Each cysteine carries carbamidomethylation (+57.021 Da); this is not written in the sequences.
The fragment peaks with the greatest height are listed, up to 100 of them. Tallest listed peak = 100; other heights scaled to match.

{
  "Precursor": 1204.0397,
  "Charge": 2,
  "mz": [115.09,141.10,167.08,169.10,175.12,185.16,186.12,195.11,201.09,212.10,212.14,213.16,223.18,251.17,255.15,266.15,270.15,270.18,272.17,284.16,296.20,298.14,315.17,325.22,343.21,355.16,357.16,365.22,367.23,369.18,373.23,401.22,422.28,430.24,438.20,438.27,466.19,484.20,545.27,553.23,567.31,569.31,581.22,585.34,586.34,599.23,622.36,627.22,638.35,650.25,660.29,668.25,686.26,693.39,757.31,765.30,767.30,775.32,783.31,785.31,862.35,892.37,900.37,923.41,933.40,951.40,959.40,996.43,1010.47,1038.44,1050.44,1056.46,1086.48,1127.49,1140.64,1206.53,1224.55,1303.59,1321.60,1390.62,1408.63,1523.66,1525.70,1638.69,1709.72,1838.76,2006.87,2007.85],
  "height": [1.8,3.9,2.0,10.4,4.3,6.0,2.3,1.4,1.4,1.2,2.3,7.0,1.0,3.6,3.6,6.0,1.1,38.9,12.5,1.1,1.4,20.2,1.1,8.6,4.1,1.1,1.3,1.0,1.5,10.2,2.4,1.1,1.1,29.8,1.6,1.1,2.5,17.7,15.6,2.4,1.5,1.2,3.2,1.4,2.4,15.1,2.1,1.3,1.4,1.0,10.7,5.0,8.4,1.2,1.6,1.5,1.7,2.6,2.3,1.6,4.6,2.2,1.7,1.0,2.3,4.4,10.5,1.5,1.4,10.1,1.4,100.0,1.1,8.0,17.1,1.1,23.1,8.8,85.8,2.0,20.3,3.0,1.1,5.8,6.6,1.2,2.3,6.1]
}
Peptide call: VLGMPAEADDSPPAPPSDDDSAPR (0.99)
Mods: none | Calculated monoisotopic mass: 2406.0645 Da | Error: +0.1 ppm | Explained intensity: 82% | Bond coverage: 21 of 23 | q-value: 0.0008 | Protein match: G-protein-signaling modulator 2 (LOC118268803, A0A2H1WJV0) | Location: 373-396 | Measured neutral mass: 2406.065 Da | Residues the ladder does not order: V1-L2, P5-A6
Ions assigned:
int(PA-CO)	141.10
int(PA)	169.10
y1	175.12
a2	185.16
int(PP)	195.11
int(AE)	201.09
b2	213.16
y2-NH3	255.15
int(PPA)	266.15
b3	270.18
y2	272.17
int(PAE)	298.14
y3	343.21
int(GMPA)	357.16
int(PAEA)	369.18
a4	373.23
b4	401.22
y4	430.24
int(PAEAD)	484.20
y5	545.27
b6	569.31
int(PAEADD)	599.23
int(PPSDDD)	627.22
y6	660.29
y7-H2O	757.31
y7	775.32
y8	862.35
y9	959.40
y10-H2O	1038.44
y10	1056.46
b11	1086.48
y11	1127.49
y12-H2O	1206.53
y12	1224.55
y13-H2O	1303.59
y13	1321.60
y14-H2O	1390.62
y14	1408.63
y15	1523.66
y16	1638.69
y17	1709.72
y18	1838.76
y20	2006.87

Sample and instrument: Organisms in this study: Spodoptera frugiperda and Trichoplusia ni. The protease here was trypsin. These are deconvoluted peaks, so an ion of higher charge, the precursor included, can appear at its 1+ m/z.